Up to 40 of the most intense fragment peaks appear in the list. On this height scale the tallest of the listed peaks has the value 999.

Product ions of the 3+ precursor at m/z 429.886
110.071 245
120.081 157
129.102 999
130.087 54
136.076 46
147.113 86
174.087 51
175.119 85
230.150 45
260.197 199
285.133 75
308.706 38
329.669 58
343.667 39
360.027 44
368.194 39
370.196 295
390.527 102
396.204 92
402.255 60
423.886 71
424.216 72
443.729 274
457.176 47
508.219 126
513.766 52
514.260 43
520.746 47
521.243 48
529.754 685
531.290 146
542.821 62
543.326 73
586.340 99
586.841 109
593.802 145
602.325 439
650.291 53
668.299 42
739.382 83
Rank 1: TKGDFHAENIR (very high)
Chemical formula: C55H86N18O18; Calculated mass: 1286.6367 Da; Backbone bonds with an ion: 7 of 10; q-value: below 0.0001; Protein match: UDP-N-acetylmuramate--L-alanine ligase (murC, A0AB37M936); Residues: 244-254; Taxon: Bacteroides intestinalis; Measured neutral mass: 1286.636 Da; Stretches of unproven order: G3-D4, E8-I10
Peak identities:
175.119  y1
531.290  y4
602.325  y5
739.382  y6
370.196  y6 2+
443.729  y7 2+
529.754  y9 2+
593.802  y10 2+
396.204  y10 3+
230.150  b2
343.667  b6 2+
514.260  y4-NH3
520.746  y9-H2O 2+
521.243  y9-NH3 2+
423.886  parent-H2O 3+
285.133  internal-FH
110.071  imm H
120.081  imm F

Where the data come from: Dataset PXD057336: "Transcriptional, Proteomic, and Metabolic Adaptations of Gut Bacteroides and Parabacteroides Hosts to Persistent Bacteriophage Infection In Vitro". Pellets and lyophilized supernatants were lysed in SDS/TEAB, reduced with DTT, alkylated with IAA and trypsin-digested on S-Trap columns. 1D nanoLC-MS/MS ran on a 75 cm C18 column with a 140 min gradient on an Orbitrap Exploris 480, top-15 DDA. Proteolysis: trypsin. Instrument: Orbitrap Exploris 480, HCD.